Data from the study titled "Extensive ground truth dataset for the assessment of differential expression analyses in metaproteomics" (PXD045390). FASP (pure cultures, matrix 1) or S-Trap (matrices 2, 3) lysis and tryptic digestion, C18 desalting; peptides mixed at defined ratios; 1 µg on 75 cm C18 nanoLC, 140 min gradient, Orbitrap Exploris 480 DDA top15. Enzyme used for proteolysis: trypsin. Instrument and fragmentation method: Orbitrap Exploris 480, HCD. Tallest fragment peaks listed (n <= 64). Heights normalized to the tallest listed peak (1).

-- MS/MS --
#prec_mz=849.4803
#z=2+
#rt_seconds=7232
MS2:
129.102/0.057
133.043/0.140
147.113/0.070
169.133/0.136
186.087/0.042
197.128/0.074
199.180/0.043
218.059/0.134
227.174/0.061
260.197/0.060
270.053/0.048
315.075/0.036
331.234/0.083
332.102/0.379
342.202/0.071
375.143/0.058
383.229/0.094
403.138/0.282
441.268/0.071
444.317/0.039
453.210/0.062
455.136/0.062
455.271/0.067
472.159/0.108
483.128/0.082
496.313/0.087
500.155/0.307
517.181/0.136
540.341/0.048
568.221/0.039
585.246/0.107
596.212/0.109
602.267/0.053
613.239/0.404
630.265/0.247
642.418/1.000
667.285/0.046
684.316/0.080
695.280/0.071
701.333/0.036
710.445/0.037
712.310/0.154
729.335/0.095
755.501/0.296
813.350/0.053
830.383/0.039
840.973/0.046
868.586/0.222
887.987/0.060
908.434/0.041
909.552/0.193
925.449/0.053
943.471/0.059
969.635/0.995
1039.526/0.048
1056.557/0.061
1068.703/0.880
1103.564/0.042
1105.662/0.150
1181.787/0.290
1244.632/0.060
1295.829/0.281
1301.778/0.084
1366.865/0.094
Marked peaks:
129.102: y1-H2O
133.043: a1
147.113: y1
186.087: int(NA)
199.180: int(LI-CO)
218.059: b2
227.174: int(LI)
260.197: y2
315.075: b3-NH3
331.234: y3
332.102: b3
375.143: a4
383.229: int(PTLA)
403.138: b4
444.317: y4
496.313: int(PTLAL)
500.155: b5-NH3
517.181: b5
602.267: a6
613.239: b6-NH3
630.265: b6
642.418: y6
712.310: b7-NH3
729.335: b7
755.501: y7
813.350: b8-NH3
830.383: b8
840.973: prec-NH3(2+)
868.586: y8
925.449: b9-H2O
943.471: b9
969.635: y9
1039.526: b10-NH3
1056.557: b10
1068.703: y10
1181.787: y11
1295.829: y12
1366.865: y13
Putative peptide: C[Carbamidomethyl]GNANLVTLIPTLALK
Reliability: firm, 99%
Close rivals: none found
Modified residues: carbamidomethylation on C1
Chemical formula: C75H132N20O22S
Calculated monoisotopic mass: 1696.9546 Da
Precursor mass error: -5.0 ppm
Matched intensity: 79%
Bonds covered: 13 of 15
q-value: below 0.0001
Observed mass: 1696.946 Da
Order taken from the database: C1-G2, P11-T12